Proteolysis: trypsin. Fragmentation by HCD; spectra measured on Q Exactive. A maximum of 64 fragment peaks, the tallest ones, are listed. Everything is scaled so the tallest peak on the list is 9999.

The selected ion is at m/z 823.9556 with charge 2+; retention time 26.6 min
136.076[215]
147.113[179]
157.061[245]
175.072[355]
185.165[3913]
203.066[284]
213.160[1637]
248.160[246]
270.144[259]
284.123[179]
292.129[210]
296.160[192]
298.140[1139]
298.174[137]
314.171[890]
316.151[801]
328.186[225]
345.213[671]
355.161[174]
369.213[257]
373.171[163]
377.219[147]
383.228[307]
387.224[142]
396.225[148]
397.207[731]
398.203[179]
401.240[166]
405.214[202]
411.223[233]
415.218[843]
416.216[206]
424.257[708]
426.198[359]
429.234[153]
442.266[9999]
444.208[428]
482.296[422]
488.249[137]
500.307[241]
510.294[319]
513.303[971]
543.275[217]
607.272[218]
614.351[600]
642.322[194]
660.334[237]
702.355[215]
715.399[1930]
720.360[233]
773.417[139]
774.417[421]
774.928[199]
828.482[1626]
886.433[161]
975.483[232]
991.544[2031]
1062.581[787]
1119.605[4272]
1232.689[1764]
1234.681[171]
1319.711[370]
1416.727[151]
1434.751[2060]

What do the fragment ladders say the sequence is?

The precursor appears at m/z 823.9556 with charge 2+; its neutral mass is 1645.897 Da.

y ladder as read from the C-terminus, with water plus a proton (19.018) as the base:
y1 147.113: +128.095 = K
y2 248.160: +101.047 = T
y3 345.213: +97.053 = P
y4 442.266: +97.053 = P
y5 513.303: +71.037 = A
y6 614.351: +101.048 = T
y7 715.399: +101.048 = T
y8 828.482: +113.083 = L/I
y9 991.544: +163.062 = Y
y10 1062.581: +71.037 = A
y11 1119.605: +57.024 = G
y12 1232.689: +113.084 = L/I
y13 1319.711: +87.022 = S
y14 1434.751: +115.040 = maybe D
Step from the final y ion to the whole peptide (MH+): 212.15 = a gap that could be L/I + V

b ions read from the N-terminal end; the starting point is a proton (1.007):
b2 213.160: +212.153 = a gap that could be L/I + V
b3 328.186: +115.026 = maybe D
b4 415.218: +87.032 = S

That gives [212.153][115.026]SLGAYLTTAPPTK; these steps do not settle the rest. Any L could be I.

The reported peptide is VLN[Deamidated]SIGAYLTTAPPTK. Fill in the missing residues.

- VL: calculated 212.152, observed 212.153
- N[Deamidated]: calculated 115.027, observed 115.026
The peptide's calculated mass is 1645.893 Da.

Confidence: 0.99
Assigned peaks:
442.266	y4
1119.605	y11
185.165	a2
1434.751	y14
991.544	y9
715.399	y7
1232.689	y12
213.160	b2
828.482	y8
298.140	internal LN[Deamidated]S-H2O
513.303	y5
415.218	b4
316.151	internal LN[Deamidated]S
1062.581	y10
397.207	b4-H2O
424.257	y4-H2O
345.213	y3
614.351	y6
774.417	y15 2+
1319.711	y13
175.072	internal N[Deamidated]S-CO
510.294	b5-H2O
203.066	internal N[Deamidated]S
270.144	internal TAP
248.160	y2
328.186	b3
136.076	imm(Y)
292.129	internal GAY
405.214	internal IGAY
296.160	internal PPT
147.113	y1
373.171	internal N[Deamidated]SIG
429.234	internal LN[Deamidated]SI
1416.727	y14-H2O
387.224	a4